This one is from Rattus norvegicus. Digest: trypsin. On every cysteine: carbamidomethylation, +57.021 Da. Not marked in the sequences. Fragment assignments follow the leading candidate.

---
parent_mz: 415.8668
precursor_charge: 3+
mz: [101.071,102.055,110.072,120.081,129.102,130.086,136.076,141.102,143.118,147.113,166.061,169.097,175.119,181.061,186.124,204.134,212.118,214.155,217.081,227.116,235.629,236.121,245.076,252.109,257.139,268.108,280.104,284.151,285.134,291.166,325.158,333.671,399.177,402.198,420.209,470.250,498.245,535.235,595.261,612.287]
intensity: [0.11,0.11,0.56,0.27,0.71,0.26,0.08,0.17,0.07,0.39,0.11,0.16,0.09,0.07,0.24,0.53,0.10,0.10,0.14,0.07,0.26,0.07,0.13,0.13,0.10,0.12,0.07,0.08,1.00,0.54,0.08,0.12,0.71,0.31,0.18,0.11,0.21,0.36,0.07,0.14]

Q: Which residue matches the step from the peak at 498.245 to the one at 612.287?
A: Between the peaks lies a gap of 114.042, matching asparagine (N), for which the residue mass is 114.043.

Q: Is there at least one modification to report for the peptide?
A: No, none to report.

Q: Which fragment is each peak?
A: 147.113 = y1; 204.134 = y2; 291.166 = y3; 420.209 = y4; 535.235 = y5; 285.134 = b2; 399.177 = b3; 498.245 = b4; 612.287 = b5; 129.102 = y1-H2O; 130.086 = y1-NH3; 186.124 = y2-H2O; 402.198 = y4-H2O; 595.261 = b5-NH3; 257.139 = a2; 470.250 = a4; 217.081 = int. ES; 245.076 = int. DE; 252.109 = int. HN; 102.055 = immonium E; 110.072 = immonium H; 120.081 = immonium F

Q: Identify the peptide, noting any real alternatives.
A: FHNVNVDESGK - 99%

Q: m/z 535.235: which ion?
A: The signal at m/z 535.235 is annotated y5: the last 5 residues (DESGK), charge 1+.

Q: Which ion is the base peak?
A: The ion observed at m/z 285.134 is b2. It represents the first 2 residues (FH), charge 1+.